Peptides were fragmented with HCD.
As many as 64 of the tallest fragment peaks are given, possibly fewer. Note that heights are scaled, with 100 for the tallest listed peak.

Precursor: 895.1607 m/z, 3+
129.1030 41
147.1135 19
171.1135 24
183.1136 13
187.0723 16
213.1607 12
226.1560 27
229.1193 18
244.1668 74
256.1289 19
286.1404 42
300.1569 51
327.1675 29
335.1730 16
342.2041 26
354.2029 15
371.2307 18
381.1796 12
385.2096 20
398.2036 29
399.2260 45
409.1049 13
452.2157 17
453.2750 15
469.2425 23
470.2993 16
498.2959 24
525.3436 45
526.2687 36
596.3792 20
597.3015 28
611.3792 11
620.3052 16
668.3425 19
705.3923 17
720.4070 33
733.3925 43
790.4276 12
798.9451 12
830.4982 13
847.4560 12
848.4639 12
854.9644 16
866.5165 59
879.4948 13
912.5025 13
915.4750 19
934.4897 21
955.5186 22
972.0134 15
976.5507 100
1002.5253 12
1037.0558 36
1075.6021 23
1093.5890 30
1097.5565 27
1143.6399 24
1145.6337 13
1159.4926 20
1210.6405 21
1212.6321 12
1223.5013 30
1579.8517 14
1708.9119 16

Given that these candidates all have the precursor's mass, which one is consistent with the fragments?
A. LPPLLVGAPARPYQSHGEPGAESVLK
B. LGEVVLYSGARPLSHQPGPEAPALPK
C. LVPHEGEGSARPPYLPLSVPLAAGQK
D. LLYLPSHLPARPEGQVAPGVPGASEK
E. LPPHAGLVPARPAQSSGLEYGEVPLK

Chosen: B (LGEVVLYSGARPLSHQPGPEAPALPK). Matched b and y ions: 2 for A, 16 for B, 2 for C, 1 for D and 5 for E.

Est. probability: 99%
Annotated peaks:
mz,ion
976.5507,y10
244.1668,y2
300.1569,b3
525.3436,y5
399.2260,b4
286.1404,int(GEV)
129.1030,y1-H2O
1037.0558,y20^2
1093.5890,y21^2
226.1560,y2-H2O
498.2959,b5
171.1135,b2
955.5186,y19^2
596.3792,y6
385.2096,int(GEVV)
147.1135,y1
371.2307,a4
452.2157,int(PGPEA)
470.2993,a5
1579.8517,b15
879.4948,y9
1145.6337,b11
381.1796,int(PGPE)
611.3792,b6